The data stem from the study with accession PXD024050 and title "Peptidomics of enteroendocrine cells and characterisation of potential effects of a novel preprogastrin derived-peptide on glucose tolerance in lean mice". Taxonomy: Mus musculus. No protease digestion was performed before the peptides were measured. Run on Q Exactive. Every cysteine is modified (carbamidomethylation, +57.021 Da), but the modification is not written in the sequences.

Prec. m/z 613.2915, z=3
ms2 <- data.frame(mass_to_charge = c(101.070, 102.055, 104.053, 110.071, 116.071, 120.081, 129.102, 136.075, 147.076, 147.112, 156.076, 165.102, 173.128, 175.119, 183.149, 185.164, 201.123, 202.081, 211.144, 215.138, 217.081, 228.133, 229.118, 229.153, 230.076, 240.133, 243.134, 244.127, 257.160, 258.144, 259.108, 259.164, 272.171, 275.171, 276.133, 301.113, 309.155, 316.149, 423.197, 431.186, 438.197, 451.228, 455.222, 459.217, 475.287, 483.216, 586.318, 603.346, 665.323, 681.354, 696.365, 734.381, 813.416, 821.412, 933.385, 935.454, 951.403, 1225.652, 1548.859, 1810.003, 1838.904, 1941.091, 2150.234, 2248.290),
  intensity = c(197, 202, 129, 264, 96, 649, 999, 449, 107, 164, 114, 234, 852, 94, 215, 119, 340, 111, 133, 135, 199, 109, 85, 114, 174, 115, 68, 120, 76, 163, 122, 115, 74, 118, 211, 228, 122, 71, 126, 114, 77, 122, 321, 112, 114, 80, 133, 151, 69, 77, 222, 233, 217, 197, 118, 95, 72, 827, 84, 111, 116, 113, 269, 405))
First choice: SLNDALDSSNSMQTVQK
Certainty: firm
Chemical formula: C73H124N22O31S | Error: +0.2 ppm | Intensity explained: 35% | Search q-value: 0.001 | Protein: Keratin, type I cytoskeletal 18 (Krt18, P05784) | Organism: Mus musculus | Observed mass: 1836.853 Da | Residues whose order the peaks leave open: S1-L2, N3-S9, T14-V15
Fragment assignments: imm Q = 101.07, imm M = 104.05, y1-H2O = 129.10, y1 = 147.11, a2 = 173.13, b2 = 201.12, y2-H2O = 257.16, y2-NH3 = 258.14, y2 = 275.17, internal-NDA = 301.11, internal-LDS = 316.15, y4 = 475.29, b5-H2O = 483.22, y5-NH3 = 586.32, y5 = 603.35, y6 = 734.38, y7 = 821.41, y8 = 935.45